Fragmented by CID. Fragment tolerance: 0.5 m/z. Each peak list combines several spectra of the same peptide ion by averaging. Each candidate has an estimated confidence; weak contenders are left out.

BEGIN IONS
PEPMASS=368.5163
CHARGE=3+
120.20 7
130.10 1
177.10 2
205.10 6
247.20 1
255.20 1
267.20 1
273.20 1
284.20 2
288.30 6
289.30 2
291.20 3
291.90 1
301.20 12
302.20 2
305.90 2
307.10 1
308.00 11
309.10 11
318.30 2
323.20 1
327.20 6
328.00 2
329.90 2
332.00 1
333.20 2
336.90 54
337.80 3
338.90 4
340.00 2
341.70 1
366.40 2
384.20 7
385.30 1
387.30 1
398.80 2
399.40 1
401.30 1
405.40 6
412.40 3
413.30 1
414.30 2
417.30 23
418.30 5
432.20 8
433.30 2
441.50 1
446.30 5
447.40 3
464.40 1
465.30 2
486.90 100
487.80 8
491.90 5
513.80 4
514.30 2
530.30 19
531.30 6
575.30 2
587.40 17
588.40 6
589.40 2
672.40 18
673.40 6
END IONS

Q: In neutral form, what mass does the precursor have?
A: 1102.527 Da; that is (m/z − 1.00728) times 3.

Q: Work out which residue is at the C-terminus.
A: K, that is, lysine.

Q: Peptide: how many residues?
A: Peptide length = 8 residues.

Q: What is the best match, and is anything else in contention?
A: MYHPEWLK (prob. 99%)

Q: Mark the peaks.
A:
446.30: y3+
288.30: y4++
672.40: y5+
336.90: y5++
405.40: y6++
486.90: y7++
432.20: b3+
433.30: b3+ isotope
673.40: y5+ isotope

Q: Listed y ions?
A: y3, y4, y5, y6 and y7.

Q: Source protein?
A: Adenosylmethionine-8-amino-7-oxononanoate aminotransferase (bioA, P12995), residues 222 to 229.

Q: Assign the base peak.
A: Peak m/z 486.90 -> y7++: the last 7 residues (YHPEWLK), charge 2+.